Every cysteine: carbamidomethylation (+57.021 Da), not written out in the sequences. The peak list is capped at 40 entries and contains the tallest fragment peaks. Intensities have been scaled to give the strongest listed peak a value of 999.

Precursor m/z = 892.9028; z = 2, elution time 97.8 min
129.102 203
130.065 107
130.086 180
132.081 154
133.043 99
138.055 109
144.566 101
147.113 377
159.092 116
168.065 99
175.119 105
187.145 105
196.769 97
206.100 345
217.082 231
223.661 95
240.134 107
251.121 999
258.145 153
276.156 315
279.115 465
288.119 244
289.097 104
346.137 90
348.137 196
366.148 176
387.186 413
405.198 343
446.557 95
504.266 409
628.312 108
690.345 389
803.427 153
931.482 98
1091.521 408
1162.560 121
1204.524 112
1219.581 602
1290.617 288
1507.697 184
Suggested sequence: MFSEAGACQLWVEEK
Posterior probability: 99%
Modifications: only the fixed ones
Chemical formula: C78H117N19O25S2
Monoisotopic mass: 1783.7909 Da
Explained intensity: 78%
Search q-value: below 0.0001
Taxon: Dicentrarchus labrax
Measured neutral mass: 1783.791 Da
Order not fixed by the main ion series: M1-F2
Fragment assignments: a2+ = 251.121, y10+ = 1219.581, b2+ = 279.115, y3-H2O+ = 387.186, y4+ = 504.266, y8+ = 1091.521, y5+ = 690.345, y1+ = 147.113, y3+ = 405.198, y2+ = 276.156, y11+ = 1290.617, int SEA = 288.119, int SE = 217.082, y1-H2O+ = 129.102, b3-H2O+ = 348.137, y1-NH3+ = 130.086, b3+ = 366.148, y6+ = 803.427, y2-H2O+ = 258.145, y9+ = 1162.560, Imm-W = 159.092, int CQ = 289.097, Imm-C(cam) = 133.043, y7+ = 931.482

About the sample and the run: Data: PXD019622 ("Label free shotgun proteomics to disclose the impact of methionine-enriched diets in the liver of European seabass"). The sample is from Dicentrarchus labrax. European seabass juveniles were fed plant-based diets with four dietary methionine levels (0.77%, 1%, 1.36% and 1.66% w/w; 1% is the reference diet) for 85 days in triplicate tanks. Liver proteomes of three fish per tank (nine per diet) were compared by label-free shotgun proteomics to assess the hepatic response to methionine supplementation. The digestion used trypsin. MS instrument: Q Exactive.